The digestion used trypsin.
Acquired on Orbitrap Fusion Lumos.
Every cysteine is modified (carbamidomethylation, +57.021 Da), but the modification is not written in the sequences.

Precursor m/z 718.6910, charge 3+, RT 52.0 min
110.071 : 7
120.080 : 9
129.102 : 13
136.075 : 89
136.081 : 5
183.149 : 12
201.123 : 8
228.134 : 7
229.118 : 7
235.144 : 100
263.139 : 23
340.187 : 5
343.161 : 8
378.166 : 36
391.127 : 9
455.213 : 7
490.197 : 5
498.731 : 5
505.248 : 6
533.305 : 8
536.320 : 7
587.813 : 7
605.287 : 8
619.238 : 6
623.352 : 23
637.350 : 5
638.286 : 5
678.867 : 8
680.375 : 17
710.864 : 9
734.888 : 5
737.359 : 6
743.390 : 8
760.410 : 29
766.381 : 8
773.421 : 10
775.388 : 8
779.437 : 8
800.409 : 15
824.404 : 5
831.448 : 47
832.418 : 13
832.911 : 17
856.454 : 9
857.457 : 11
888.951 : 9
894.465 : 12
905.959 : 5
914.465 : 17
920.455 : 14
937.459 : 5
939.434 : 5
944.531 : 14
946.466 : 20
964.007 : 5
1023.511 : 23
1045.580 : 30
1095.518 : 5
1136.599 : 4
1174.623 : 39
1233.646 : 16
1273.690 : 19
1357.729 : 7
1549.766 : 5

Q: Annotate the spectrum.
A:
| m/z | ion |
|---|---|
| 536.320 | y4 |
| 623.352 | y5 +S |
| 760.410 | y6 +H |
| 831.448 | y7 +A |
| 944.531 | y8 +I |
| 1045.580 | y9 +T |
| 1174.623 | y10 +E |
| 587.813 | y10(2+) |
| 1273.690 | y11 +V |
| 637.350 | y11(2+) |
| 710.864 | y12(2+) +M[Oxidation] |
| 1549.766 | y13 +E |
| 775.388 | y13(2+) |
| 888.951 | y15(2+) +LN |
| 946.466 | y16(2+) +D |
| 263.139 | b2 +YV |
| 378.166 | b3 +D |
| 743.390 | y6-17 |
| 678.867 | y12-64(2+) |
| 766.381 | y13-18(2+) |
| 914.465 | y16-64(2+) |
| 937.459 | y16-18(2+) |
| 235.144 | a2 |
| 201.123 | internal-DL-28 |
| 228.134 | internal-LN |
| 229.118 | internal-DL |
| 343.161 | internal-DLN |
| 391.127 | internal-NEM[Oxidation] |
| 490.197 | internal-NEM[Oxidation]V |
| 110.071 | immonium H |
| 120.080 | immonium F |
| 136.075 | immonium Y |

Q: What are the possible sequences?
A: YVDLNEM[Oxidation]VETIAHSFTLR (confident, 99%)
Looks chimeric with: ATDKPFLM[Oxidation]PIEDVFSITGR, charge 3, m/z 718.37; its peaks: y5 533.305, y6 680.375, b7 773.421, y7 779.437, y8 894.465, b8 920.455, y9 1023.511, y10 1136.599, y11 1233.646